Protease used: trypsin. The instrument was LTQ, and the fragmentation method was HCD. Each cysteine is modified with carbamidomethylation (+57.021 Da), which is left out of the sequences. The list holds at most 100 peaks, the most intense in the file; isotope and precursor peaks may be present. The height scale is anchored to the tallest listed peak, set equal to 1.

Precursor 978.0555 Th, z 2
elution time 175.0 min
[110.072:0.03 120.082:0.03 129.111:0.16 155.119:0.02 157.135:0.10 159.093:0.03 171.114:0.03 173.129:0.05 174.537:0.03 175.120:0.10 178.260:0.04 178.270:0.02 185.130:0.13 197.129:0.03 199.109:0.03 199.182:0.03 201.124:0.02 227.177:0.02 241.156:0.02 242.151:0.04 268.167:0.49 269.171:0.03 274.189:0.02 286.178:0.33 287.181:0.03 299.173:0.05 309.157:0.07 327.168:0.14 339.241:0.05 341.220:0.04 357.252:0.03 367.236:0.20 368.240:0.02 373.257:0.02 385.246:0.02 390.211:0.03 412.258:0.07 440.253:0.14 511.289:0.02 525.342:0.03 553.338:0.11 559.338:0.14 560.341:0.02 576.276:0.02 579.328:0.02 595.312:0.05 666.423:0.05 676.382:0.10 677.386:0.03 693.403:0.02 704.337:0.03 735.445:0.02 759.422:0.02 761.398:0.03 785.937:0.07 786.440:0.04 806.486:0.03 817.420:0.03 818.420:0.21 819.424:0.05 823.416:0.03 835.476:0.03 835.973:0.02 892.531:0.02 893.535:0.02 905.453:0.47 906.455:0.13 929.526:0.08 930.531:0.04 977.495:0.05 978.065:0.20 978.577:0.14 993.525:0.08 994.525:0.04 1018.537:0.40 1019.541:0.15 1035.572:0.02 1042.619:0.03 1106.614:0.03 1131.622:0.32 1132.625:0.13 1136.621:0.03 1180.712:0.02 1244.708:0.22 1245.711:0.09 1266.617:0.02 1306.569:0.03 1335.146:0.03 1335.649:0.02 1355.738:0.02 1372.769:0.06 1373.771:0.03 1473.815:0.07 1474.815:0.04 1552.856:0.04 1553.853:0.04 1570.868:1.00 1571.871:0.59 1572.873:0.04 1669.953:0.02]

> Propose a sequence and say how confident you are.
AITVPTQLLISGSDWVVR (0.99)

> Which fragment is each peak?
157.14: a2, 159.09: W immonium, 171.11: internal PT-CO, 173.13: internal TV-CO, 175.12: y1, 185.13: b2, 197.13: internal VP, 199.11: internal PT, 199.18: internal LL-CO, 201.12: internal TV, 227.18: internal LL, 242.15: internal QL, 268.17: b3-H2O, 269.17: b3-H2O M+1, 274.19: y2, 286.18: b3, 287.18: b3 M+1, 309.16: internal PTQ-H2O, 327.17: internal PTQ, 357.25: a4, 367.24: b4-H2O, 368.24: b4-H2O M+1, 373.26: y3, 385.25: b4, 440.25: internal PTQL, 553.34: internal PTQLL, 559.34: y4, 560.34: y4 M+1, 666.42: internal PTQLLI, 693.40: b7-H2O, 761.40: y6, 785.94: y14++, 786.44: y14++ M+1, 806.49: b8-H2O, 818.42: y7, 819.42: y7 M+1, 835.48: y15++, 835.97: y15++ M+1, 905.45: y8, 906.46: y8 M+1, 1018.54: y9, 1019.54: y9 M+1, 1131.62: y10, 1132.63: y10 M+1, 1244.71: y11, 1245.71: y11 M+1, 1355.74: y12-NH3, 1372.77: y12, 1373.77: y12 M+1, 1473.82: y13, 1474.82: y13 M+1, 1552.86: y14-H2O, 1553.85: y14-NH3, 1570.87: y14, 1571.87: y14 M+1, 1572.87: y14 M+2

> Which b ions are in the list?
b2, b3 and b4.

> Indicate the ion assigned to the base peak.
m/z 1570.868 represents y14, namely the last 14 residues (PTQLLISGSDWVVR), charge 1+.